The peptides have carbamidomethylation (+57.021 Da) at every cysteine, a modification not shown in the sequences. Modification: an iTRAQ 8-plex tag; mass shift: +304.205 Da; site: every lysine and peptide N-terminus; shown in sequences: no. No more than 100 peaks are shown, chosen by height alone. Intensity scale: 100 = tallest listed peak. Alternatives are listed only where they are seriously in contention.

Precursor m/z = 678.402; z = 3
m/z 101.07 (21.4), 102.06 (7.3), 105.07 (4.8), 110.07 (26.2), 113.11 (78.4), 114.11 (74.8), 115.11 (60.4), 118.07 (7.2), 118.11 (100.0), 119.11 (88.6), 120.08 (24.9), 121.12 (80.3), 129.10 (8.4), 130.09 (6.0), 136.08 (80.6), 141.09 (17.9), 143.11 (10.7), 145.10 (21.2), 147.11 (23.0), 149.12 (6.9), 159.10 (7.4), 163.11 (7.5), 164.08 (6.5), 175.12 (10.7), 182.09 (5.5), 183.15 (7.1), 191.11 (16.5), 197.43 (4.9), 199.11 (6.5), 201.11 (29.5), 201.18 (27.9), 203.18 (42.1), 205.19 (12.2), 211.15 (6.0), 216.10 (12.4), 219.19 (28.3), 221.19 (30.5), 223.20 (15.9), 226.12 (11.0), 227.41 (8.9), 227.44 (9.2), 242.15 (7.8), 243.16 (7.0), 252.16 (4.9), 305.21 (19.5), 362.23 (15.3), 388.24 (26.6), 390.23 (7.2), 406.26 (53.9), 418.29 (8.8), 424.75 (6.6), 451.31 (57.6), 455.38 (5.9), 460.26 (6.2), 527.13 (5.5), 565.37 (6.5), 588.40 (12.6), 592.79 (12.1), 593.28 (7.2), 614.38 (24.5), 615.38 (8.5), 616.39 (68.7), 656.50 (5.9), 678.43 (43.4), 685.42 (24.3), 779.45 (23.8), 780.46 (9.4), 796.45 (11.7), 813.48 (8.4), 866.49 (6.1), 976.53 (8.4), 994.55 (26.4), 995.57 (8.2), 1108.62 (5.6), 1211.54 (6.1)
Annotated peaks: 101.07 = imm. Q; 113.11 = reporter; 114.11 = reporter; 115.11 = reporter; 118.11 = reporter; 119.11 = reporter; 121.12 = reporter; 136.08 = imm. Y; 305.21 = whole tag; 406.26 = b1; 451.31 = y1; 588.40 = a3; 614.38 = y2; 615.38 = y2+i; 616.39 = b3; 685.42 = y3; 779.45 = b4; 796.45 = y4-NH3; 813.48 = y4; 866.49 = b5; 976.53 = b6-H2O; 994.55 = b6
Proposed peptides:
1) TPLYSQLLQAYK (confidence 99%)
PTMs: only the fixed ones; Monoisotopic mass: 2032.1818 Da; Backbone bonds with an ion: 9 of 11; Neutral mass: 2032.184 Da; Residues the ladder does not order: P2-L3

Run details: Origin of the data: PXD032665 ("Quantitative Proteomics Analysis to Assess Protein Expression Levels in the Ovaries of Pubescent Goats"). The sample under study is from Capra hircus. Experimental condition: strain: Anhui white goat; material: ovary; itraq mix: prepubertal and pubertal ovaries. Proteins were subjected to digestion with trypsin. The data come from Q Exactive HF.